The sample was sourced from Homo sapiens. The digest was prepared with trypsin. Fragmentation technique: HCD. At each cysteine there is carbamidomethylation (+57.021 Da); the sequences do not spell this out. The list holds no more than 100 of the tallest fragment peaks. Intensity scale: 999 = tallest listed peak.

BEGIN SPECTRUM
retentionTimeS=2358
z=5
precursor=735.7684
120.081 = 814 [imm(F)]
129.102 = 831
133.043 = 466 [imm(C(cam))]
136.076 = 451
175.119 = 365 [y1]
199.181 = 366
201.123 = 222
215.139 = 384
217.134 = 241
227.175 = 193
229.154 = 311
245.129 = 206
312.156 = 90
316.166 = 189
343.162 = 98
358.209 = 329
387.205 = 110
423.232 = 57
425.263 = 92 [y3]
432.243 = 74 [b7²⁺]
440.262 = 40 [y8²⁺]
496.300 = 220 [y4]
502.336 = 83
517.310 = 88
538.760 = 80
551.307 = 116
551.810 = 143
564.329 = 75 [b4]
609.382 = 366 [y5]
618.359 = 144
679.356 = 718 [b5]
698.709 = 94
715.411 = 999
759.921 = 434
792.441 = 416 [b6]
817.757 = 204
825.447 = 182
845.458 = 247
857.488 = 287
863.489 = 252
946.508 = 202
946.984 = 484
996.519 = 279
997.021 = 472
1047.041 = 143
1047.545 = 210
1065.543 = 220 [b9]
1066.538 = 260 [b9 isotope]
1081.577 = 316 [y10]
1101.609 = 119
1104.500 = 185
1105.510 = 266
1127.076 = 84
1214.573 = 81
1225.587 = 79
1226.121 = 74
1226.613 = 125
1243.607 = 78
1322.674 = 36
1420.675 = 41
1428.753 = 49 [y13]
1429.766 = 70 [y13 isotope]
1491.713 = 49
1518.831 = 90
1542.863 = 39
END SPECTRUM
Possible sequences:
- RFFLDIASDCPTSDAVNHSLSFISDGNVLALHR - 0.90
Mass error: +3.0 ppm; Share of listed intensity explained: 30%; Backbone bonds with an ion: 12 of 32; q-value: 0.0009; Source protein: Neurofibromin (NF1, P21359); Organism: Homo sapiens